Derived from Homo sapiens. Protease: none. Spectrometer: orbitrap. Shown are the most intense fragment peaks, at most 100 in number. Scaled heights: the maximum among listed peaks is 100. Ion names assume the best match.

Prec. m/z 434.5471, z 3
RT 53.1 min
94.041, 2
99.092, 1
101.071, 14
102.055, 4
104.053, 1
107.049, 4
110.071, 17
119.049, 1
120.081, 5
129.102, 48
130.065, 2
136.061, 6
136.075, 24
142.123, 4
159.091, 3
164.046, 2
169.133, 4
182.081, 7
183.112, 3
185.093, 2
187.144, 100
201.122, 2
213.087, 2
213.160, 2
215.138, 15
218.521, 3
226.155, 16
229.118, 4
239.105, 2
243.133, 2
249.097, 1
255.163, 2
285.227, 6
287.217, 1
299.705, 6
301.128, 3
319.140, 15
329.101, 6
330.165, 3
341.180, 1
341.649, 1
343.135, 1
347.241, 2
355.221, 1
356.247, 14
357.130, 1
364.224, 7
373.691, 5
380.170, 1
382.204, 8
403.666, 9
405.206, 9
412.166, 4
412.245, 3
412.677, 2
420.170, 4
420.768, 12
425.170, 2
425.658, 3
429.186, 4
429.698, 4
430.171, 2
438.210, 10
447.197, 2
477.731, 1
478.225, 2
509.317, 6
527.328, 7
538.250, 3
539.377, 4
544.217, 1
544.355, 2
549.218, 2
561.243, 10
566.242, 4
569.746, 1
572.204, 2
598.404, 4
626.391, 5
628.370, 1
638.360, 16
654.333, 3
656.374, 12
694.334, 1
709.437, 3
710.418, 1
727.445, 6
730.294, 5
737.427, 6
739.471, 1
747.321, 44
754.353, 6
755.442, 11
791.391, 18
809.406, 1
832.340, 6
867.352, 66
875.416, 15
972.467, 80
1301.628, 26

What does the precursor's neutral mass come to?
The calculation (m/z − 1.00728) × 3 returns 1300.619 Da.

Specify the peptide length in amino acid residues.
It has 10 residues.

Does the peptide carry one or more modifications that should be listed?
No, nothing to report.

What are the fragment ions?
101.071 [imm(Q)] | 110.071 [imm(H)] | 136.075 [imm(Y)] | 159.091 [imm(W)] | 182.081 [y1+] | 185.093 [internal DP-CO] | 187.144 [a2+] | 201.122 [internal LD-CO] | 213.087 [internal DP] | 215.138 [b2+] | 226.155 [internal PK] | 229.118 [internal LD] | 301.128 [y2-H2O+] | 319.140 [y2+] | 330.165 [b3+] | 341.180 [internal DPK] | 380.170 [internal NQH] | 429.186 [y3-H2O+] | 429.698 [y6-NH3++] | 430.171 [y3-NH3+] | 438.210 [y6++] | 447.197 [y3+] | 478.225 [y7-NH3++] | 544.217 [y4-NH3+] | 561.243 [y4+] | 654.333 [internal PKWNQ] | 730.294 [y5-NH3+] | 747.321 [y5+] | 791.391 [internal PKWNQH] | 875.416 [y6+] | 972.467 [y7+] | 1301.628 [p+]

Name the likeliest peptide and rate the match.
TLDPKWNQHY, 99%

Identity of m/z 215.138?
m/z 215.138 is due to b2+, that is, the first 2 residues (TL), charge 1+.

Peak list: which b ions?
b2 and b3.

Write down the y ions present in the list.
y1, y2, y3, y4, y5, y6 and y7.